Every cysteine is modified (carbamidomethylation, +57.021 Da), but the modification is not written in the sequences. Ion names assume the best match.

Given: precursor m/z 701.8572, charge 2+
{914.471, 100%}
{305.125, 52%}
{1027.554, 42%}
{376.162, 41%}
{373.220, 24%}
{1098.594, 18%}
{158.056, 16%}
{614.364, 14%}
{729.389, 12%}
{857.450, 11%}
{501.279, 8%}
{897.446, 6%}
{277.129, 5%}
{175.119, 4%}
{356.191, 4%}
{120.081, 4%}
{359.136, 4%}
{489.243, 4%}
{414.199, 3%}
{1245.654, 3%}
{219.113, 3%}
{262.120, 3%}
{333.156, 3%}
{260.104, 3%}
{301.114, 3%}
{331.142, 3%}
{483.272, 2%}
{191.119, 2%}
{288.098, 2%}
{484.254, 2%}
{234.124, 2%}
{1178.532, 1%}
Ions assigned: 175.119 y1 +R; 373.220 y3 +PT; 501.279 y4 +Q; 614.364 y5 +I; 729.389 y6 +D; 857.450 y7 +Q; 914.471 y8 +G; 1027.554 y9 +I; 1098.594 y10 +A; 1245.654 y11 +F; 158.056 b1 +(+43.01)-N; 305.125 b2 +F; 376.162 b3 +A; 489.243 b4 +I; 356.191 y3-NH3; 483.272 y4-H2O; 484.254 y4-NH3; 897.446 y8-NH3; 288.098 b2-NH3; 359.136 b3-NH3; 277.129 a2; 191.119 int. FA-CO; 219.113 int. FA; 301.114 int. GQD; 414.199 int. IGQD; 120.081 Imm-F
Sequence: (+43.01)-NFAIGQDIQPTR (85%); or something else (15%)
Mods: carbamylation on the N-terminus; Elemental formula: C60H95N19O20; Monoisotopic mass: 1401.7001 Da; Measured neutral mass: 1401.700 Da

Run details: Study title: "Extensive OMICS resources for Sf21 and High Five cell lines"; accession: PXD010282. The study's record names Spodoptera frugiperda and Trichoplusia ni. Sample conditions: strain: High Five; material: cells; extract: tryptic peptides, high pH reversed-phase prefractionated; method: MaxQuant Andromeda peak list, HCD FTMS. Peptides were produced with trypsin as the protease. Fragment m/z values are singly charged equivalents where a charge could be assigned, and as recorded otherwise.